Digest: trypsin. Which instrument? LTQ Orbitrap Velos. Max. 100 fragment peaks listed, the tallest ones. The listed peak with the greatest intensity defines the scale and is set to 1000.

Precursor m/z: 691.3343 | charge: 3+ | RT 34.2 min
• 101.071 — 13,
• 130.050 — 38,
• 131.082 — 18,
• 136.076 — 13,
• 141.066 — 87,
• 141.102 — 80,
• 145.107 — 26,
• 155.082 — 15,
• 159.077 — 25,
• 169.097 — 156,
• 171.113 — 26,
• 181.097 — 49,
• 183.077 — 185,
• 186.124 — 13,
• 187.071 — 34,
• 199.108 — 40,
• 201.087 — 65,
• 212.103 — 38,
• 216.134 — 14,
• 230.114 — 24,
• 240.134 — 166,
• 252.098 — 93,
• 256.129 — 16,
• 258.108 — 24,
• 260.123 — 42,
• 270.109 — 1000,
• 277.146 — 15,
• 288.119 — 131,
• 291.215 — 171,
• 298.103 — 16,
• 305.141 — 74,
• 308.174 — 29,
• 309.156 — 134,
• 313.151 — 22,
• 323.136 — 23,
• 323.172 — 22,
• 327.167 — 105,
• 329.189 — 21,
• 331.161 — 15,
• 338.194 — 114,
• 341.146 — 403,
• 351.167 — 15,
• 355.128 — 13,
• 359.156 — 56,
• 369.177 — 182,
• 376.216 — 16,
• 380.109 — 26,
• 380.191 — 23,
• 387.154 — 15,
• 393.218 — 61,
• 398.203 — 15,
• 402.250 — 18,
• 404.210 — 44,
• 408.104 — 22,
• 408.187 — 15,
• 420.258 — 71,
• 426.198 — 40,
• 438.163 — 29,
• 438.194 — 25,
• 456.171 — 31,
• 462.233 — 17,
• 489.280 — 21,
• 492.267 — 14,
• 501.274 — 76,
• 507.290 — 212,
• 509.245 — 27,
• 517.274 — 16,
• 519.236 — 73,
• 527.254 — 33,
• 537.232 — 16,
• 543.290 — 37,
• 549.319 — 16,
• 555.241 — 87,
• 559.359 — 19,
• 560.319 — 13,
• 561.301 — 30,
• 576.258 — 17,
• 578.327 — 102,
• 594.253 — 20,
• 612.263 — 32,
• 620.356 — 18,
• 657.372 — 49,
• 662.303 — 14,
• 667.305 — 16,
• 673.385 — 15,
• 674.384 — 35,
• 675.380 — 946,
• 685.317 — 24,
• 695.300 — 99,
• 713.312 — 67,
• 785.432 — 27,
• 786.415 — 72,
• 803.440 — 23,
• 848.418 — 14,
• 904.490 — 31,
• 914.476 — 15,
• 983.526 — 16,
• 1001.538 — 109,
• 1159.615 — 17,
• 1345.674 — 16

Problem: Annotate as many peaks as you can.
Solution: 291.22 is y1; 420.26 is y2; 507.29 is y3; 578.33 is y4; 675.38 is y5; 338.19 is y5++; 803.44 is y6; 904.49 is y7; 1001.54 is y8; 501.27 is y8++; 1159.62 is y10; 1345.67 is y12; 130.05 is b1; 201.09 is b2; 288.12 is b3; 359.16 is b4; 402.25 is y2-H2O; 489.28 is y3-H2O; 560.32 is y4-H2O; 561.30 is y4-NH3; 657.37 is y5-H2O; 329.19 is y5-H2O++; 785.43 is y6-H2O; 786.42 is y6-NH3; 393.22 is y6-H2O++; 983.53 is y8-H2O; 492.27 is y8-H2O++; 543.29 is y9-NH3++; 848.42 is y16-H2O++; 183.08 is b2-H2O; 270.11 is b3-H2O; 341.15 is b4-H2O; 438.19 is b5-H2O; 260.12 is a3; 331.16 is a4; 131.08 is internal AS-CO; 141.07 is internal AS-H2O; 141.10 is internal AP-CO; 159.08 is internal AS; 169.10 is internal AP; 171.11 is internal TP-CO; 181.10 is internal TP-H2O; 187.07 is internal EG; 199.11 is internal TP; 212.10 is internal TQ-H2O; 230.11 is internal TQ; 240.13 is internal APA; 256.13 is internal SAP; 258.11 is internal AEG; 309.16 is internal PTQ-H2O; 327.17 is internal PTQ; 369.18 is internal PAAE; 387.15 is internal AEGE; 398.20 is internal TQPA; 426.20 is internal PAAEG; 555.24 is internal PAAEGE; 101.07 is imm(Q)

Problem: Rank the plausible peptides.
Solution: (+42.01)-SASAPAAEGEGTPTQPASEK(+144.10)
Reliability: 0.99